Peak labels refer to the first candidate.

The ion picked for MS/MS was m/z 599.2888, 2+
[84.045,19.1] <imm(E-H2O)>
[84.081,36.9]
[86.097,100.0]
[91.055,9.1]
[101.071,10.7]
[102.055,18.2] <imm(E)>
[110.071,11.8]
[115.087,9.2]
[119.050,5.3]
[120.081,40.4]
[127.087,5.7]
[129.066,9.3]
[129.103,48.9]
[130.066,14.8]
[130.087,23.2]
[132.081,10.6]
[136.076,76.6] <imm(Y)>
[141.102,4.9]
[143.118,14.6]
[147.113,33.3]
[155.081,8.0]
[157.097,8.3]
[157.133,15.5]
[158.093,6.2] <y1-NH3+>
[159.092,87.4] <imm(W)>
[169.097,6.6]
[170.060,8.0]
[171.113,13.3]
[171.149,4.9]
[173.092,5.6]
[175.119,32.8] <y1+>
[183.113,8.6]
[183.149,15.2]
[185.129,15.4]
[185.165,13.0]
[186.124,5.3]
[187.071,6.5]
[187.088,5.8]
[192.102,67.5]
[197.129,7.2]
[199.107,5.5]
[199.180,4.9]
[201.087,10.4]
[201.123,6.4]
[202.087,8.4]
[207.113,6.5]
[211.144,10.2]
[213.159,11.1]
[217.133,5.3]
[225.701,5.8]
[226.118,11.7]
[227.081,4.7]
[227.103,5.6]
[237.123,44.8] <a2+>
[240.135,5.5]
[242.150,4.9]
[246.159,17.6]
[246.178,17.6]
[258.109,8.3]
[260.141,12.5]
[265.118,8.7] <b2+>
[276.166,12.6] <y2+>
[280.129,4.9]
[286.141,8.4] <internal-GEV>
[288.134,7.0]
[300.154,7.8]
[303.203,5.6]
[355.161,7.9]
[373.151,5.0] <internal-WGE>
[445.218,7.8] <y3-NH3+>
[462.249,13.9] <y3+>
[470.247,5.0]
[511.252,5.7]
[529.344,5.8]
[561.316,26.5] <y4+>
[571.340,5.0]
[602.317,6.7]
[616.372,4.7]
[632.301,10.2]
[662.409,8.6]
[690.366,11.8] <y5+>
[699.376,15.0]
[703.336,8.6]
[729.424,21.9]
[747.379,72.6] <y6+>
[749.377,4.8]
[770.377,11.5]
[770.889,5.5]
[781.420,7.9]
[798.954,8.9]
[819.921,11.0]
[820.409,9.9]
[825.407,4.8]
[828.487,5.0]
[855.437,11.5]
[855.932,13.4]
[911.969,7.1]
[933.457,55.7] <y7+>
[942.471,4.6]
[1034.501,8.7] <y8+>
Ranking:
1. YTWGEVWTR | 99%
Mods: none
Calculated monoisotopic mass: 1196.5615 Da
Precursor mass error: +1.3 ppm
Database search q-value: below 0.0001
Observed mass: 1196.563 Da
Order not fixed by the main ion series: none

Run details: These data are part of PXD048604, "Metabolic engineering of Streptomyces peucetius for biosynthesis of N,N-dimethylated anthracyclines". Derived from Streptomyces peucetius subsp. caesius. The enzyme used for digestion was trypsin. For these measurements the instrument was Q Exactive HF and fragmentation was done by HCD.